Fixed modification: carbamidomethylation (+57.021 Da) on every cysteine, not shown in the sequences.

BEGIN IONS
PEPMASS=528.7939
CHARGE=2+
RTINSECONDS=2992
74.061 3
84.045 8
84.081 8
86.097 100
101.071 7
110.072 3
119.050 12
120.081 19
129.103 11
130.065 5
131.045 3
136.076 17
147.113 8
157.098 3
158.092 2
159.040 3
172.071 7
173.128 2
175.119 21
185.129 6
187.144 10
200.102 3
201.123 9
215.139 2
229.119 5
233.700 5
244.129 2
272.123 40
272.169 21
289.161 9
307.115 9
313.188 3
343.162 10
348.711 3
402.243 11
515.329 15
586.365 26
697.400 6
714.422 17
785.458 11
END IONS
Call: (+43.01)-DLAQALINR
How sure: confident
Modifications: carbamylation on the N-terminus | Monoisotopic mass: 1055.5724 Da | Precursor mass error: +0.8 ppm | Source protein: 28S rRNA (cytosine(4447)-C(5))-methyltransferase (NOP2, P46087) | Protein positions: 323-331 | Organism: Homo sapiens | Measured neutral mass: 1055.573 Da | Residues whose order the peaks leave open: none
Fragment matches: 86.097 [L/I immonium], 272.123 [b2], 586.365 [y5], 175.119 [y1], 714.422 [y6], 515.329 [y4], 402.243 [y3], 785.458 [y7], 343.162 [b3], 289.161 [y2], 84.045 [Q-NH3 immonium], 101.071 [Q immonium], 185.129 [internal LA], 697.400 [y6-NH3], 200.102 [internal AQ], 131.045 [a1], 159.040 [b1], 313.188 [internal LAQ], 244.129 [a2], 158.092 [y1-NH3]

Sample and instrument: Source species: Homo sapiens. Recorded for this sample: material: lung tissue; clinical group: lung squamous cell carcinoma tumor; method: label-free LC-MS/MS, Q Exactive, basic reversed-phase fractionation; fraction: bRPLC fraction 07. Peptides were produced with trypsin as the protease. Acquired with HCD fragmentation.